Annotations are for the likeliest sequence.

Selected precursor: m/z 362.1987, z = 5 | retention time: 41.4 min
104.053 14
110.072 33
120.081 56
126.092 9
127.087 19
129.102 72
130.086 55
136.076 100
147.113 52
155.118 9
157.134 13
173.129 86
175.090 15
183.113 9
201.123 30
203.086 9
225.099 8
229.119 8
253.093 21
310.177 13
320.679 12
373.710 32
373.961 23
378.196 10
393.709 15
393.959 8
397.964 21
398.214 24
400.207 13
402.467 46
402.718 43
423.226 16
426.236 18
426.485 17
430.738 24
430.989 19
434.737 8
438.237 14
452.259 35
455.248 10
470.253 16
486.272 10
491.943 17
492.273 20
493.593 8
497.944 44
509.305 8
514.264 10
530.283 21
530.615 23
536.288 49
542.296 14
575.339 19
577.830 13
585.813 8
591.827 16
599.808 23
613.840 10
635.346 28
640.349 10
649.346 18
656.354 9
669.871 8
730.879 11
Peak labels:
y1 +K: 147.113
y5: 640.349
y5++: 320.679
y6++ +D: 378.196
y7++ +I: 434.737
y8++ +A: 470.253
b2 +DI: 229.119
b4 +RT: 486.272
y1-H2O: 129.102
y1-NH3: 130.086
a2: 201.123
immonium H: 110.072
Assignment: DIRTPNGLAIDHRAEK with an M+1 precursor (prob. 80%); alternatively DIRTPN(+0.98)GLAIDHRAEK (prob. 10%)
Deamidation and a 13C precursor both add about 1 Da.
Protein match: Prolow-density lipoprotein receptor-related protein 1 (Lrp1, Q91ZX7) | Location: 2376-2391

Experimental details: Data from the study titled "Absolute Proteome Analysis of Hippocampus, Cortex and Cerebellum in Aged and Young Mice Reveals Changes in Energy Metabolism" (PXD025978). Sampled organism(s): Mus musculus. Experimental condition: strain: C57BL/10J; extract: SDS lysate, MED FASP LysC and trypsin digest. The digest was prepared with trypsin. Fragment spectra were generated by HCD and measured on Q Exactive HF.